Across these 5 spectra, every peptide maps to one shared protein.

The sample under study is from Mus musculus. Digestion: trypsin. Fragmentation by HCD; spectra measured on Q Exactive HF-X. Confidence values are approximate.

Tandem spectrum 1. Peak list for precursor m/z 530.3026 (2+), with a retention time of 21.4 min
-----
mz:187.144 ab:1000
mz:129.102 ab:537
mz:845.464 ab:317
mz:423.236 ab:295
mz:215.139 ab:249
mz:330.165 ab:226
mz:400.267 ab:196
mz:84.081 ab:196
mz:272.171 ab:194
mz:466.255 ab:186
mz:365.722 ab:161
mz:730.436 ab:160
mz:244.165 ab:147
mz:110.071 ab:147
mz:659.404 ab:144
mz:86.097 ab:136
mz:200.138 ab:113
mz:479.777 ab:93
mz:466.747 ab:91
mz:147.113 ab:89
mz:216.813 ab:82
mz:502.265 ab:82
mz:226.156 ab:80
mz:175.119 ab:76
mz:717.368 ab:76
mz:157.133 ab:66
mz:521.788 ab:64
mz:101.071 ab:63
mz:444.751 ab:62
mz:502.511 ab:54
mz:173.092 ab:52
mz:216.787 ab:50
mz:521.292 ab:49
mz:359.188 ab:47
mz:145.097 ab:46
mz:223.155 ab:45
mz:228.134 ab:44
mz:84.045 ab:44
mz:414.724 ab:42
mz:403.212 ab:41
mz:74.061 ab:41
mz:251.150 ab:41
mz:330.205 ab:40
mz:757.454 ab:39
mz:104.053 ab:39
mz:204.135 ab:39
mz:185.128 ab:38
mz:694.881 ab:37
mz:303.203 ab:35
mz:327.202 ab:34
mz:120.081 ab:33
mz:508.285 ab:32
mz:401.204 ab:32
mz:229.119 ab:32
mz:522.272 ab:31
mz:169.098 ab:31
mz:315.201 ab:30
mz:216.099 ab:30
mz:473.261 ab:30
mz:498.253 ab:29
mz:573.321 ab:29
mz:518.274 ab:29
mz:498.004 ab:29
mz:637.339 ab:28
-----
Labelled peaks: 187.14 (a2), 129.10 (y1-H2O), 845.46 (y7), 423.24 (y7++), 215.14 (b2), 330.17 (b3), 400.27 (y3), 84.08 (K-NH3 immonium), 365.72 (y6++), 730.44 (y6), 659.40 (y5), 86.10 (L/I immonium), 200.14 (AK internal), 479.78 (y8++), 147.11 (y1), 521.79 (precursor-NH3++), 521.29 (precursor-H2O++), 414.72 (y7-NH3++), 74.06 (a1), 330.21 (y5++), 104.05 (M immonium), 401.20 (b4), 229.12 (LD internal)
Peptide call: TLDAKMPRK 98%

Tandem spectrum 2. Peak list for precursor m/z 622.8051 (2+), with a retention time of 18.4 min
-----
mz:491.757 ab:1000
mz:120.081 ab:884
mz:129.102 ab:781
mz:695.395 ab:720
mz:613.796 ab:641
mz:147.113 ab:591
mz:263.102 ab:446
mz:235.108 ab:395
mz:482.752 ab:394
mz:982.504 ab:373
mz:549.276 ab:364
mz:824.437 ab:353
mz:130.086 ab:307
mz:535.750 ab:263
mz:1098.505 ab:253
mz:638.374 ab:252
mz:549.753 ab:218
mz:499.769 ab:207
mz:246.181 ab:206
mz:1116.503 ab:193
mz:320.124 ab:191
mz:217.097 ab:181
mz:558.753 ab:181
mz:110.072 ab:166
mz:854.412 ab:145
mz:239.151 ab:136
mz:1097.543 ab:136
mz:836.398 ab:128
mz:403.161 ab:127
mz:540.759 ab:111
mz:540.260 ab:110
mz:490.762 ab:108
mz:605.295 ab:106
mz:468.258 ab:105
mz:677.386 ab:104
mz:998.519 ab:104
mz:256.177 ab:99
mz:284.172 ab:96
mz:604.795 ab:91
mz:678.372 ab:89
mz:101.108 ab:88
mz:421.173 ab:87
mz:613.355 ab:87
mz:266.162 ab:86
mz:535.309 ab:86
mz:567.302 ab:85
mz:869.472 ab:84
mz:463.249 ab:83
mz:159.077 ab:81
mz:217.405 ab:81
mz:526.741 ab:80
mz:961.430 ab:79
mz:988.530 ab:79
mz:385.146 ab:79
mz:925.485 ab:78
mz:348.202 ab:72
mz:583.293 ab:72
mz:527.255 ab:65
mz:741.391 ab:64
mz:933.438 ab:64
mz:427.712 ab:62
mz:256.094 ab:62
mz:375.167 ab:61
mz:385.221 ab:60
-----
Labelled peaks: 491.76 (y9++), 120.08 (F immonium), 129.10 (y1-H2O), 695.40 (y6), 613.80 (precursor-H2O++), 147.11 (y1), 263.10 (b2), 235.11 (a2), 482.75 (y9-H2O++), 982.50 (y9), 549.28 (y10++), 824.44 (y7), 130.09 (y1-NH3), 1098.51 (b10), 638.37 (y5), 549.75 (b10++), 320.12 (b3), 110.07 (H immonium), 1097.54 (y10), 403.16 (b4-H2O), 540.76 (y10-NH3++), 540.26 (y10-H2O++), 677.39 (y6-H2O), 284.17 (y2), 678.37 (y6-NH3), 101.11 (K immonium), 421.17 (b4), 266.16 (y2-H2O), 463.25 (y8++), 159.08 (GT internal), 961.43 (b9), 925.49 (y8), 348.20 (y6++), 933.44 (a9), 385.22 (y3)
Peptide call: FDGTEGPRTHK 99%

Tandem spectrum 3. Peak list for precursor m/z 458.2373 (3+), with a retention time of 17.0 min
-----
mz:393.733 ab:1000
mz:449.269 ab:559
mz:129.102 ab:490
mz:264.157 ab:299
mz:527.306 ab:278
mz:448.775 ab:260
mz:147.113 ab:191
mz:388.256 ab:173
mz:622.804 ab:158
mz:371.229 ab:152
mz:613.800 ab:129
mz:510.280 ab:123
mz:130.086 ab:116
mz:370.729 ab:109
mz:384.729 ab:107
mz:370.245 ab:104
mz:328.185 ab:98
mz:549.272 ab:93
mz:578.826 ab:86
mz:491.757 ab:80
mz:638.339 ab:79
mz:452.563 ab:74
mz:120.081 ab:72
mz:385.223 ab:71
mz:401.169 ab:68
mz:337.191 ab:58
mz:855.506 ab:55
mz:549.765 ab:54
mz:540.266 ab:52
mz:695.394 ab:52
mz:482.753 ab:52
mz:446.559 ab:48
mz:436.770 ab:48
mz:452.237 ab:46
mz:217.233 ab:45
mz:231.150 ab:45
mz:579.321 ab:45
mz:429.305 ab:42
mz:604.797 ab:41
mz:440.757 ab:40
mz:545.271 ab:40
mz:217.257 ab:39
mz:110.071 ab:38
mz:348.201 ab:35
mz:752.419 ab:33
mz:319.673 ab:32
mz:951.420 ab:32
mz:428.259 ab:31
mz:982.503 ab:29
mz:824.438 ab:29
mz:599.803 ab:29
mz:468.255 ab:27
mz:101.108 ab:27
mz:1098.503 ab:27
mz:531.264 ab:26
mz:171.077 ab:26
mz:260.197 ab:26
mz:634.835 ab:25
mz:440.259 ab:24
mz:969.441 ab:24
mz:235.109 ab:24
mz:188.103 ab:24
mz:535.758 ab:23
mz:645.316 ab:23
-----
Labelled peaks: 129.10 (y1-H2O), 147.11 (y1), 622.80 (y11++), 613.80 (b11++), 130.09 (y1-NH3), 549.27 (b5), 491.76 (y9++), 452.56 (precursor-NH3+++), 120.08 (F immonium), 385.22 (y3), 540.27 (y10-H2O++), 695.39 (y6), 482.75 (y9-H2O++), 452.24 (precursor-H2O+++), 604.80 (b11-H2O++), 545.27 (b10++), 110.07 (H immonium), 348.20 (y6++), 982.50 (y9), 824.44 (y7), 101.11 (a1)
Peptide call: KFDGTEGPRTHK 99%

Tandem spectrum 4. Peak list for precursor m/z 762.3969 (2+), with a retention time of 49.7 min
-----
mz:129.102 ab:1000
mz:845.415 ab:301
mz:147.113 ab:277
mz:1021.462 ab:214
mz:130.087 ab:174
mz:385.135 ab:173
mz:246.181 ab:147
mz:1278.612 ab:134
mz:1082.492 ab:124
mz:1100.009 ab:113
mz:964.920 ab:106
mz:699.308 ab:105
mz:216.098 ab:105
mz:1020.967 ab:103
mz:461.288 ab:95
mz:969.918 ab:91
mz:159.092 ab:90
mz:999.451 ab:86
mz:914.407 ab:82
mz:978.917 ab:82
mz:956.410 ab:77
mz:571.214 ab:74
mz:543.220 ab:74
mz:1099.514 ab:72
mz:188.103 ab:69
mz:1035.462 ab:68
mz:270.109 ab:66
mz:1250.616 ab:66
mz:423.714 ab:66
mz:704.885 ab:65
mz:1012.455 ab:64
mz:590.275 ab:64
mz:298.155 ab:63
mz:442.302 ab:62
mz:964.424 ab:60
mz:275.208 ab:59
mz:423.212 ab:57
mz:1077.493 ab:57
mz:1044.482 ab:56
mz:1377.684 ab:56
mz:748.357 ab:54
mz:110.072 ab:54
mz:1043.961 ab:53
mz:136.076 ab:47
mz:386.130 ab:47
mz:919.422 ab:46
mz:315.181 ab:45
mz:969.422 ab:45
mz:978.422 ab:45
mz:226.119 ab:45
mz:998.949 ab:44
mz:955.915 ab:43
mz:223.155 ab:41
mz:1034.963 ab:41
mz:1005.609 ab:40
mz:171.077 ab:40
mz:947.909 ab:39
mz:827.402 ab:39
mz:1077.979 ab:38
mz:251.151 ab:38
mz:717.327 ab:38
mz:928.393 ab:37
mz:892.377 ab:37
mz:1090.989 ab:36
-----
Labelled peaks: 129.10 (y1-H2O), 147.11 (y1), 130.09 (y1-NH3), 246.18 (y2), 1278.61 (b11), 1082.49 (b9), 1250.62 (a11), 704.89 (y12++), 590.28 (b10++), 442.30 (y4), 1377.68 (b12), 136.08 (Y immonium), 919.42 (b8)
Peptide call: DSSQTPRFYPVVK 99%

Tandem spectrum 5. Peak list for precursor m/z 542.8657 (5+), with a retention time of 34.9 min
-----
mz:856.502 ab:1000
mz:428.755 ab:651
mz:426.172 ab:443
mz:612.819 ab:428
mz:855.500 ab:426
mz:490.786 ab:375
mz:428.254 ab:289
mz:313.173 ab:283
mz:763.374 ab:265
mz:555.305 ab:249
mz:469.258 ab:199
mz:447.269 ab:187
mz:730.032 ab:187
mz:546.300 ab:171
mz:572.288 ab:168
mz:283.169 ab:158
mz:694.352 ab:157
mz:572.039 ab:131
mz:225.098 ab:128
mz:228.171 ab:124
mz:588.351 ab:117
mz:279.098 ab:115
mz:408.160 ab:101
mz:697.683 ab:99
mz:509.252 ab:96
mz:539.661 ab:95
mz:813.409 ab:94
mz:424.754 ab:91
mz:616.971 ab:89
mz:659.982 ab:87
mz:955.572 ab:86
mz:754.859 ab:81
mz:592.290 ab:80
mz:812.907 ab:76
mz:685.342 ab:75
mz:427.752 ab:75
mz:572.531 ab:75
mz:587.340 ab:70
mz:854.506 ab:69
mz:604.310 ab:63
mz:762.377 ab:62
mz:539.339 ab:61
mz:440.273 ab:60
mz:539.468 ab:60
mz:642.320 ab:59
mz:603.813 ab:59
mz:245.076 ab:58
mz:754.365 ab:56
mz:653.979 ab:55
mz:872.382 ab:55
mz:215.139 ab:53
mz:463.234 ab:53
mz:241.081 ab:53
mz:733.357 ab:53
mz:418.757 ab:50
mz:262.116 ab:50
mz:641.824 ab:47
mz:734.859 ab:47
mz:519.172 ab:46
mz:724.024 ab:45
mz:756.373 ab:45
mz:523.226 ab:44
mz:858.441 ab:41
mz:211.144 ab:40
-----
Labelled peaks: 426.17 (b4), 313.17 (y7+++), 763.37 (y12++), 469.26 (y7++), 730.03 (y18+++), 283.17 (y4++), 225.10 (b2), 408.16 (b4-H2O), 697.68 (y17+++), 509.25 (y12+++), 813.41 (y13++ iso1), 616.97 (y15+++), 659.98 (y16+++), 754.86 (y12-NH3++), 592.29 (y9++), 812.91 (y13++), 762.38 (y19+++), 642.32 (y10++ iso1), 754.37 (y12-H2O++), 733.36 (b7), 262.12 (b5++), 641.82 (y10++), 734.86 (y11++), 523.23 (b5)
Peptide call: HSSNPPLESHVGWVMDSREHRPR 99%

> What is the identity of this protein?
La-related protein 1 (Larp1, Q6ZQ58).

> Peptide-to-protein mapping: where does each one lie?
KFDGTEGPRTHK (342-353), FDGTEGPRTHK (343-353), DSSQTPRFYPVVK (770-782), TLDAKMPRK (786-794), HSSNPPLESHVGWVMDSREHRPR (799-821).

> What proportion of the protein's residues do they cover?
They cover 5% of the protein, 57 of its 1072 residues.